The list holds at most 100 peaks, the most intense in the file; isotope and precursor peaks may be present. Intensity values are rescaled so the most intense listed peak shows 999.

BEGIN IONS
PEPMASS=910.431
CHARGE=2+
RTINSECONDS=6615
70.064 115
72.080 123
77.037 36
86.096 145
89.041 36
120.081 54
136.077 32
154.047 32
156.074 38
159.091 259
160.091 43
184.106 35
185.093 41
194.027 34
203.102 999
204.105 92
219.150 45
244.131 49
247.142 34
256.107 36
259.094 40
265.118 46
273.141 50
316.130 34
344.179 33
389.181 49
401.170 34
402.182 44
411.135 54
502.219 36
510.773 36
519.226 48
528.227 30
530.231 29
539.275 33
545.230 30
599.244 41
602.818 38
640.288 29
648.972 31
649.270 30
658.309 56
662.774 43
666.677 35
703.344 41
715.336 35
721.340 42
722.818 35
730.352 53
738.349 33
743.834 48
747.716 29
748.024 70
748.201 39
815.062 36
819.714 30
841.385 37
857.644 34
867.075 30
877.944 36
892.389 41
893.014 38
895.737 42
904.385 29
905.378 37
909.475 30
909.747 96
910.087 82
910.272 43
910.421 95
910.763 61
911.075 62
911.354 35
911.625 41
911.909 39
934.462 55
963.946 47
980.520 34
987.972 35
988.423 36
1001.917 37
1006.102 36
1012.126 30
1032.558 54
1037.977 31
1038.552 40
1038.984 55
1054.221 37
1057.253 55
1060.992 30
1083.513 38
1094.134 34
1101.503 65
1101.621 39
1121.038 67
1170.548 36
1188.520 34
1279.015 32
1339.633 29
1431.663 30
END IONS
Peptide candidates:
#1 DVWELSEELSGVSWPS	99%
Modified residues: none | Chemical formula: C82H118N18O29 | Theoretical neutral mass: 1818.8312 Da | Bond coverage: 6 of 15 | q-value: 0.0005 | Order not shown by the fragments: D1-E4, L5-E8, G11-S13, P15-S16
Ions assigned: 203.102 (y2), 389.181 (y3), 530.231 (b4), 988.423 (b8), 1101.503 (b9), 1188.520 (b10), 1431.663 (b13), 185.093 (y2-H2O), 1083.513 (b9-H2O), 910.421 (precursor 2+), 244.131 (SGV internal), 316.130 (WE internal), 70.064 (P immonium), 72.080 (V immonium), 86.096 (L/I immonium), 159.091 (W immonium), 204.105 (y2 13C)

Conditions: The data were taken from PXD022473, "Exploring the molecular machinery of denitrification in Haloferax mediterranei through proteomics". The sample was sourced from Haloferax mediterranei ATCC 33500. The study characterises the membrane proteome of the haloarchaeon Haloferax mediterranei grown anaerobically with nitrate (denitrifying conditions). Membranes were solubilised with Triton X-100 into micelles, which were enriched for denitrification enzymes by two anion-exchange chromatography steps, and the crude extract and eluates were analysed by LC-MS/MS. Conditions of this sample: strain: R-4 (ATCC 33500); material: membrane fraction (detergent micelles); genotype: wild type; treatment: anaerobic with 50 mM nitrate (denitrifying); time: 6 days anaerobic incubation; medium: 20% salt water with 0.5% yeast extract; extract: Triton X-100 solubilised membrane proteins; method: reversed-phase peptide LC, positive ESI QTOF, Auto MS/MS. The protein sample was treated with trypsin for digestion. The fragments were produced by CID.